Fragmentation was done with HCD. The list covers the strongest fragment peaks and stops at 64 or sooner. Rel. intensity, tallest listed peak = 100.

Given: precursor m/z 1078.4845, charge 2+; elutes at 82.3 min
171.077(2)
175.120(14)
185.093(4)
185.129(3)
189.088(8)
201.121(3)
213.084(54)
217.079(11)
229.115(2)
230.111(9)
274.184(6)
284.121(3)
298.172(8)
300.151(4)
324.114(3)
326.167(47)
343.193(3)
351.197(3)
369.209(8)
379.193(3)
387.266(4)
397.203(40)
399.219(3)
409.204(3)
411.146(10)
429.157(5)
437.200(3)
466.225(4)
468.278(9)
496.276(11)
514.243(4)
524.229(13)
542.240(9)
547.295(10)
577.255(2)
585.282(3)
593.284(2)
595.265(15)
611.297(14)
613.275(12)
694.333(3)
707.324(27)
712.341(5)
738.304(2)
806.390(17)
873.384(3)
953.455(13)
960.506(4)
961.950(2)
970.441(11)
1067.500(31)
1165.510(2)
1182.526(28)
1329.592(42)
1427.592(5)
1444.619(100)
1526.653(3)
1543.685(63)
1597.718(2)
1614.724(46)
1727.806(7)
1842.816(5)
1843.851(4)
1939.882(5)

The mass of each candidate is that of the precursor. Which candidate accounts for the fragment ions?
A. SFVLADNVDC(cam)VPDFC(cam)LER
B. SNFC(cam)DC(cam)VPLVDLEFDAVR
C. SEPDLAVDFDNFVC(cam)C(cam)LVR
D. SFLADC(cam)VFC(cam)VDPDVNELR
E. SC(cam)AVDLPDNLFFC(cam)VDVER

C, that is, SEPDLAVDFDNFVC(cam)C(cam)LVR.

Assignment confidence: secure
Peak assignments: y2 +VR = 274.184 | y3 +L = 387.266 | y4 +C(cam) = 547.295 | y5 +C(cam) = 707.324 | y6 +V = 806.390 | y7 +F = 953.455 | y8 +N = 1067.500 | y9 +D = 1182.526 | y10 +F = 1329.592 | y11 +D = 1444.619 | y12 +V = 1543.685 | y13 +A = 1614.724 | y14 +L = 1727.806 | y15 +D = 1842.816 | y16 +P = 1939.882 | y16^2 = 970.441 | b2 +SE = 217.079 | b4 +PD = 429.157 | b5 +L = 542.240 | b6 +A = 613.275 | b7 +V = 712.341 | y9-NH3 = 1165.510 | y11-NH3 = 1427.592 | y12-NH3 = 1526.653 | b4-H2O = 411.146 | b5-H2O = 524.229 | b6-H2O = 595.265 | b7-H2O = 694.333 | a2 = 189.088 | a5 = 514.243 | a6 = 585.282 | internal DL-CO = 201.121 | internal PD = 213.084 | internal DL = 229.115 | internal DLA = 300.151 | internal PDL = 326.167 | internal PDLA = 397.203 | internal DLAV = 399.219 | internal PDLAVD = 611.297